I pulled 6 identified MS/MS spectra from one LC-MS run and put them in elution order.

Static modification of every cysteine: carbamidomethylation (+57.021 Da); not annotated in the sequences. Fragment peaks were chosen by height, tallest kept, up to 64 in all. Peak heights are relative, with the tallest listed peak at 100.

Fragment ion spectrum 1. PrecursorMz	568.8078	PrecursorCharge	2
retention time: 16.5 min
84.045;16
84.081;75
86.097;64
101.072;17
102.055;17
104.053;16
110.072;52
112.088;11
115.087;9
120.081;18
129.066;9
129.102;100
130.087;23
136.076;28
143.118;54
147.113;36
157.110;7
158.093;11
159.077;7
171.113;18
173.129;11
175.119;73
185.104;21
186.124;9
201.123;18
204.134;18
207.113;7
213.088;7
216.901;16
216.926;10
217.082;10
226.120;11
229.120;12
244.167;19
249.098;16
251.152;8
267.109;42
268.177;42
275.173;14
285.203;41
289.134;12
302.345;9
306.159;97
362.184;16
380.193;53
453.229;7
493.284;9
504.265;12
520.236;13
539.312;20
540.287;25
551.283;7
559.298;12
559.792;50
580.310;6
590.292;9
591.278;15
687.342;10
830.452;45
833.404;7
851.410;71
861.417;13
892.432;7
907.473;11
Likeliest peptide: KRPTAFEMR via the M+1 peak - high, 98%
Annotated peaks: 175.119: y1; 306.159: y2; 851.410: y7; 285.203: b2; 830.452: b7; 157.110: y1-H2O; 158.093: y1-NH3; 289.134: y2-NH3; 833.404: y7-H2O; 268.177: b2-NH3; 559.298: precursor-H2O(2+); 559.792: precursor-NH3(2+); 84.045: immonium E-H2O; 84.081: immonium K-NH3; 102.055: immonium E; 104.053: immonium M; 112.088: immonium R-NH3; 120.081: immonium F

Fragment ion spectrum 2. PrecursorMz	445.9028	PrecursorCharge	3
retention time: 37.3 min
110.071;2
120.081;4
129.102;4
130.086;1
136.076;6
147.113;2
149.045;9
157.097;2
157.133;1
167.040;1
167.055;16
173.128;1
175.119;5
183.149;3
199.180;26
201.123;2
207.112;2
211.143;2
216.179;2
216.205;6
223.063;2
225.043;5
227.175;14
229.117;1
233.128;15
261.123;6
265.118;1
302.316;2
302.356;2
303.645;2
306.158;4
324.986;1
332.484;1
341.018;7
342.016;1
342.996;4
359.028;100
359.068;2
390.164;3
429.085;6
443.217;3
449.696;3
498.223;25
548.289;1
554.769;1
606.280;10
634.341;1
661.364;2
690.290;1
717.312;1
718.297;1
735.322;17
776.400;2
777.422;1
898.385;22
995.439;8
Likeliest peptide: ILLPYEYHMR via the M+1 peak - high, 99%
Annotated peaks: 175.119: y1; 306.158: y2; 443.217: y3; 606.280: y4; 303.645: y4(2+); 735.322: y5; 898.385: y6; 449.696: y6(2+); 995.439: y7; 498.223: y7(2+); 332.484: y7(3+); 554.769: y8(2+); 227.175: b2; 717.312: y5-H2O; 718.297: y5-NH3; 199.180: a2; 390.164: int. PYE; 690.290: int. PYEYH; 110.071: immonium H; 136.076: immonium Y

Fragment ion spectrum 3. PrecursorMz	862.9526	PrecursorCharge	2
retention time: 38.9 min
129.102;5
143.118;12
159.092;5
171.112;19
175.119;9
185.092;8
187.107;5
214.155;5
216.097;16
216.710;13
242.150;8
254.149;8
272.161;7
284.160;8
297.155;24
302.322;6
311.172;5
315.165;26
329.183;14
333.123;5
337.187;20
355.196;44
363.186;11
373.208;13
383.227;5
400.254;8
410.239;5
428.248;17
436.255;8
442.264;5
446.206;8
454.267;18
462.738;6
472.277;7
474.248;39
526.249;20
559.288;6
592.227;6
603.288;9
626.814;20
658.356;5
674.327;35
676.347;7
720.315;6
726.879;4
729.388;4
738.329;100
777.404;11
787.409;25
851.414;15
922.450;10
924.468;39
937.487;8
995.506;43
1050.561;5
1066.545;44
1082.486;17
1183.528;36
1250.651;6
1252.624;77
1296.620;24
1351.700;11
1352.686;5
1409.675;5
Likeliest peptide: AVTTVWAAHIAEPAMR via the M+1 peak - high, 99%
Annotated peaks: 175.119: y1; 474.248: y4; 603.288: y5; 674.327: y6; 787.409: y7; 924.468: y8; 462.738: y8(2+); 995.506: y9; 1066.545: y10; 1252.624: y11; 626.814: y11(2+); 1351.700: y12; 676.347: y12(2+); 726.879: y13(2+); 777.404: y14(2+); 171.112: b2; 272.161: b3; 373.208: b4; 472.277: b5; 658.356: b6; 729.388: b7; 937.487: b9; 1050.561: b10; 1250.651: b12; 254.149: b3-H2O; 355.196: b4-H2O; 454.267: b5-H2O; 143.118: a2; 159.092: immonium W

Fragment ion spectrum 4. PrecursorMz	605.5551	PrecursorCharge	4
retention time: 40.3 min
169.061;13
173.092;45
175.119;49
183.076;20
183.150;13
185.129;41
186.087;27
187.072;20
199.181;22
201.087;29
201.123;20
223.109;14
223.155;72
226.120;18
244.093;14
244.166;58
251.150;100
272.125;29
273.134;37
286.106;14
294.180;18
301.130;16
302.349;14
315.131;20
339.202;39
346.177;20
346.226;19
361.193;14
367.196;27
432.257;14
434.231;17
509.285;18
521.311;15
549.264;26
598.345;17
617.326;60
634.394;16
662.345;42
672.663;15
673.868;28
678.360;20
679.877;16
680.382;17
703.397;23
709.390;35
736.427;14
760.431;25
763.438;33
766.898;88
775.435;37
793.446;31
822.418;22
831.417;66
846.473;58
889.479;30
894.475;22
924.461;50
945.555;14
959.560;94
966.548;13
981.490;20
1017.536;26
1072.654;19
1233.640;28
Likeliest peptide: EAALANWEDAISEKETNLKER via the M+2 peak - high, 98%
Annotated peaks: 175.119: y1; 432.257: y3; 760.431: y6; 889.479: y7; 509.285: y8(2+); 1233.640: y10; 617.326: y10(2+); 673.868: y11(2+); 709.390: y12(2+); 766.898: y13(2+); 831.417: y14(2+); 924.461: y15(2+); 981.490: y16(2+); 201.087: b2; 272.125: b3; 822.418: y14-H2O(2+); 183.076: b2-H2O; 367.196: b4-H2O; 173.092: a2

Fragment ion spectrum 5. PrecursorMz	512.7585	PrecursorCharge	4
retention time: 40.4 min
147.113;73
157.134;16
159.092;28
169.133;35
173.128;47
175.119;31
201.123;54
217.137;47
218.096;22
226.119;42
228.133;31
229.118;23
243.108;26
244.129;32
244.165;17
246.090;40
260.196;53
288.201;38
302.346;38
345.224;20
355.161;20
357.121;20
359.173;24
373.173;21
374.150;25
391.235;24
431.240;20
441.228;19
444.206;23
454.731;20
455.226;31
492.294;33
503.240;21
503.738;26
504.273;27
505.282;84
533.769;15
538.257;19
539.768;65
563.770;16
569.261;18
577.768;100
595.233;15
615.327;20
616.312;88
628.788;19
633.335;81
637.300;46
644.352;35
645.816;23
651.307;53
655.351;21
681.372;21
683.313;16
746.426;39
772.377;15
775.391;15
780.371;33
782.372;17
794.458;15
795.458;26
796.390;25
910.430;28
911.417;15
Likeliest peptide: DKEALNTHNMFLQNMIK via the M+1 peak - high, 99%
Annotated peaks: 147.113: y1; 260.196: y2; 391.235: y3; 505.282: y4; 633.335: y5; 746.426: y6; 244.129: b2; 373.173: b3; 444.206: b4; 772.377: b7; 455.226: b8(2+); 577.768: b10(2+); 651.307: b11(2+); 616.312: y5-NH3; 226.119: b2-H2O; 355.161: b3-H2O; 503.240: b9-H2O(2+); 503.738: b9-NH3(2+); 569.261: b10-NH3(2+); 218.096: int. NM-CO; 228.133: int. LN; 243.108: int. QN; 246.090: int. NM; 359.173: int. NMI; 374.150: int. QNM

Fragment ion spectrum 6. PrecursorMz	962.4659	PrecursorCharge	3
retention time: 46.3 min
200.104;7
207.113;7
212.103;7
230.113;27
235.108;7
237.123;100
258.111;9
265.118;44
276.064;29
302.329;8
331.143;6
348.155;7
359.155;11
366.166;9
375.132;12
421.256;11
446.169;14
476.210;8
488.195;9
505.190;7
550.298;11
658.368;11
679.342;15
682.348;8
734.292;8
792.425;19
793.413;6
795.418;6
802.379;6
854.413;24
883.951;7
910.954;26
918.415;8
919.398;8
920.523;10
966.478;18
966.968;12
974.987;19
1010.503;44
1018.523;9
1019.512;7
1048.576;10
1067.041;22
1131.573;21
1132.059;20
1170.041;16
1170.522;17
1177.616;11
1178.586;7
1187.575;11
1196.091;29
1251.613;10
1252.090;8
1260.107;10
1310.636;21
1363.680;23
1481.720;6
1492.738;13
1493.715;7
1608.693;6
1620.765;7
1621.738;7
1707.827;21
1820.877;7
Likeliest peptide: TYTQEELAQLSQEGEEQKLEEFVR via the M+1 peak - high, 99%
Annotated peaks: 421.256: y3; 550.298: y4; 679.342: y5; 792.425: y6; 920.523: y7; 1048.576: y8; 1177.616: y9; 1363.680: y11; 682.348: y11(2+); 1492.738: y12; 1620.765: y13; 1707.827: y14; 854.413: y14(2+); 1820.877: y15; 910.954: y15(2+); 974.987: y16(2+); 1010.503: y17(2+); 1067.041: y18(2+); 1131.573: y19(2+); 1196.091: y20(2+); 1260.107: y21(2+); 1310.636: y22(2+); 265.118: b2; 366.166: b3; 802.379: y13-NH3(2+); 966.478: y16-NH3(2+); 1187.575: y20-NH3(2+); 1251.613: y21-NH3(2+); 348.155: b3-H2O; 476.210: b4-H2O; 734.292: b6-H2O; 918.415: b8-H2O; 919.398: b8-NH3; 237.123: a2; 200.104: int. AQ; 212.103: int. TQ-H2O; 230.113: int. TQ; 359.155: int. TQE; 488.195: int. TQEE

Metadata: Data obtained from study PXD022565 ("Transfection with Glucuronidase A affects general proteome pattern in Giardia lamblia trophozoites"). Biological source: Giardia duodenalis assemblage B. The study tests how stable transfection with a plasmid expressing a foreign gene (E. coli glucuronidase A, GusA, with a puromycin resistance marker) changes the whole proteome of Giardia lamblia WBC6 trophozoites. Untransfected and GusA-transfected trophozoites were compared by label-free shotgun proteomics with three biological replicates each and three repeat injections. Trophozoite pellets lysed in 8 M urea, reduced, alkylated, acetone precipitated, trypsin digested; 500 ng injected in triplicate on EASY-nLC 1000 C18 60 min gradient, Q Exactive HF, top-15 data-dependent acquisition. Conditions of this sample: strain: WBC6; material: trophozoites; genotype: wild type (untransfected); medium: modified TYI-S-33. Digestion enzyme: trypsin. Peptides were fragmented with HCD and the spectra were recorded on Q Exactive HF.